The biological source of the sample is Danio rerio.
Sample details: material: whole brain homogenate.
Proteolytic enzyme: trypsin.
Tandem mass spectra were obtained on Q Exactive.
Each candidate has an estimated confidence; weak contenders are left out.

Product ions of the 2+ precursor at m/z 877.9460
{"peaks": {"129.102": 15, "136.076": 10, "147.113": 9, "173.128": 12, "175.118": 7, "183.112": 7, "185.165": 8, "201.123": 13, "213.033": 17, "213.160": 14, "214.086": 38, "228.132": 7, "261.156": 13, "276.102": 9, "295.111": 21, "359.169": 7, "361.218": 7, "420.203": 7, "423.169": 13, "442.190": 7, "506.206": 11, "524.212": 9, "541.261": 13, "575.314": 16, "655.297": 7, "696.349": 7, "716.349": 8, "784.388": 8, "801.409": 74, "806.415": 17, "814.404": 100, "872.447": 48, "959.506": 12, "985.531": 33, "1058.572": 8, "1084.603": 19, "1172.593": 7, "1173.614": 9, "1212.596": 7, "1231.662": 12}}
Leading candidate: FM(ox)QTFVLAPEGSAVNK (prob. 0.99)
Modified residues: oxidation on M2 | Elemental formula: C79H123N19O24S | Explained intensity: 54% | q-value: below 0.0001 | Measured neutral mass: 1753.877 Da
Peaks accounted for: y8 801.409 | y9 872.447 | y10 985.531 | b2 295.111 | y11 1084.603 | y6 575.314 | y1-18 129.102 | internal VL 213.160 | internal PEGSAV 541.261 | y2 261.156 | b3 423.169 | y12 1231.662 | b4-18 506.206 | b4 524.212 | y1 147.113 | internal M(ox)Q 276.102 | y8-17 784.388 | internal VL-28 185.165 | internal PEGSA 442.190 | b3-64 359.169